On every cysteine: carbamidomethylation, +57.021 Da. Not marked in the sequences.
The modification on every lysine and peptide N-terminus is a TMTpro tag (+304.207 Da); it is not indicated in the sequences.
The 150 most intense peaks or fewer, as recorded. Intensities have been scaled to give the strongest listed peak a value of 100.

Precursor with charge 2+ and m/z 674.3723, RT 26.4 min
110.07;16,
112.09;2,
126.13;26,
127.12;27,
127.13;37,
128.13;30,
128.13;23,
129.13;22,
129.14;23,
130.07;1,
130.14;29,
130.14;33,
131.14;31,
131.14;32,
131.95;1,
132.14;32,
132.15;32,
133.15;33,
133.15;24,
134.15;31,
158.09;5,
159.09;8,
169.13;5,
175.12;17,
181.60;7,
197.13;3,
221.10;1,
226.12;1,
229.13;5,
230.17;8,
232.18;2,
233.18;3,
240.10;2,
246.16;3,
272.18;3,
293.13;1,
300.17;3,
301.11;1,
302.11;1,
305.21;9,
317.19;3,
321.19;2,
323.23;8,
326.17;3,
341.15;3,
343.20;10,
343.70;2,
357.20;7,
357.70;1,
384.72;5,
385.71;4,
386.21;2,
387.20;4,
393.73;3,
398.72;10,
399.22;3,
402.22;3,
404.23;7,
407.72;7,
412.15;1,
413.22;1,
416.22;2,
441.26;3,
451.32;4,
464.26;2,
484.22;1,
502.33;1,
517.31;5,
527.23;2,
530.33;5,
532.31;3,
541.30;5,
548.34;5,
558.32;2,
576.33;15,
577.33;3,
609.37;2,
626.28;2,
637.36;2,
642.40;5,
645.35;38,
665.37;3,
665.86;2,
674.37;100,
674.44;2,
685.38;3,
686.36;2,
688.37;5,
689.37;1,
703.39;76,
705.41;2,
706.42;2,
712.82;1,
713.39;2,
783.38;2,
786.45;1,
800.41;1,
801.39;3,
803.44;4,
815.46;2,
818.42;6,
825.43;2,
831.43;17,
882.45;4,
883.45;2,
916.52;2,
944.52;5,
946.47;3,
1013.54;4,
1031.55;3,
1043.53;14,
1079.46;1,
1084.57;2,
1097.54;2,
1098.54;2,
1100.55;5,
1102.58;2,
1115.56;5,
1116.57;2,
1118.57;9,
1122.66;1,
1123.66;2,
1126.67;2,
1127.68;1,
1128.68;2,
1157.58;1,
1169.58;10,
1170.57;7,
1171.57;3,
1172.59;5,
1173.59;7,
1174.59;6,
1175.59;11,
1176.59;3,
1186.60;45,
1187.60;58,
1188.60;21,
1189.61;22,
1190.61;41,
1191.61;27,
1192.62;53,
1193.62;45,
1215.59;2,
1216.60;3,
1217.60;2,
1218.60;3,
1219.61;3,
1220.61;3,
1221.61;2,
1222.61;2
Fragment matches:
175.12,y_1
246.16,y_2
317.19,y_3
404.23,y_4
517.31,y_5
703.39,y_6
818.42,y_7
946.47,y_8
530.33,b_2
645.35,b_3
831.43,b_4
944.52,b_5
1031.55,b_6
1102.58,b_7
158.09,y_1-NH3
229.13,y_2-NH3
300.17,y_3-NH3
386.21,y_4-H2O
387.20,y_4-NH3
685.38,y_6-H2O
686.36,y_6-NH3
800.41,y_7-H2O
801.39,y_7-NH3
1013.54,b_6-H2O
1084.57,b_7-H2O
502.33,a_2
803.44,a_4
916.52,a_5
665.37,p-H2O^2
665.86,p-NH3^2
674.37,p^2
112.09,imm R-NH3
159.09,imm W
305.21,cleaved tag
126.13,tag reporter
127.12,tag reporter
127.13,tag reporter
128.13,tag reporter
128.13,tag reporter
129.13,tag reporter
129.14,tag reporter
130.14,tag reporter
130.14,tag reporter
131.14,tag reporter
131.14,tag reporter
132.14,tag reporter
132.15,tag reporter
133.15,tag reporter
133.15,tag reporter
134.15,tag reporter
Best match: PQDWISAAR [confident, 99%]
Mods: only the fixed ones | Chemical formula: C54[13C]7H95N15[15N]2O17 | Monoisotopic mass: 1346.7267 Da | Cleavages seen: 8 of 8 | Measured neutral mass: 1346.730 Da | Order not fixed by the main ion series: none

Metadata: Sample source (organism): Mus musculus. Conditions of this sample: multiplex: pooled TMTpro-16plex channels of mixed experimental conditions. Protease: trypsin. MS/MS on Orbitrap Eclipse, fragmentation by HCD.